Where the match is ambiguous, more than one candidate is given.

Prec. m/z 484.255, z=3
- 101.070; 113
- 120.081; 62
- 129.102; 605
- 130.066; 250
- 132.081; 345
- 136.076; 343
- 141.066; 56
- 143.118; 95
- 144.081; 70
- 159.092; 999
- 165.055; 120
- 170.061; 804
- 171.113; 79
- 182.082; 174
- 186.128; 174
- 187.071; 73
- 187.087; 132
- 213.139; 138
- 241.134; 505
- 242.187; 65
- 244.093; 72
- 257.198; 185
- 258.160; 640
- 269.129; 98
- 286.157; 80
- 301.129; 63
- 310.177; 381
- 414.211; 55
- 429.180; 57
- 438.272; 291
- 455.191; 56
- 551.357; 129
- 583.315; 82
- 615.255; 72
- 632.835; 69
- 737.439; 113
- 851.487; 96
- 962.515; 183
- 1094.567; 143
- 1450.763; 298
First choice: WVADQNWIKKY 0.99
Calculated mass: 1449.7405 Da
Intensity explained: 52%
Bond coverage: 9 of 10
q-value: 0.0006
Taxon: Homo sapiens
Neutral mass: 1449.743 Da
Residues the ladder does not order: D4-Q5
Fragment matches: 101.070 Q immonium; 136.076 Y immonium; 143.118 int. VA-CO; 159.092 W immonium; 171.113 int. VA; 182.082 y1; 187.071 int. AD; 242.187 int. IK; 244.093 int. DQ; 257.198 int. KK; 258.160 a2; 286.157 b2; 301.129 int. NW; 310.177 y2; 438.272 y3; 551.357 y4; 632.835 y10^2+; 737.439 y5; 851.487 y6; 962.515 y7-NH3; 1094.567 y8

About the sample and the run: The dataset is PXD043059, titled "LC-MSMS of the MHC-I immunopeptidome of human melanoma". This one is from Homo sapiens. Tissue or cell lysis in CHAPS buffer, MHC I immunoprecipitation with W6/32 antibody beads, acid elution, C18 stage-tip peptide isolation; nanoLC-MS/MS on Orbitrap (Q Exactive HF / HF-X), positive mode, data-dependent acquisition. Sample conditions: extract: MHC class I immunoprecipitated peptides. These are peptides measured without any protease digest.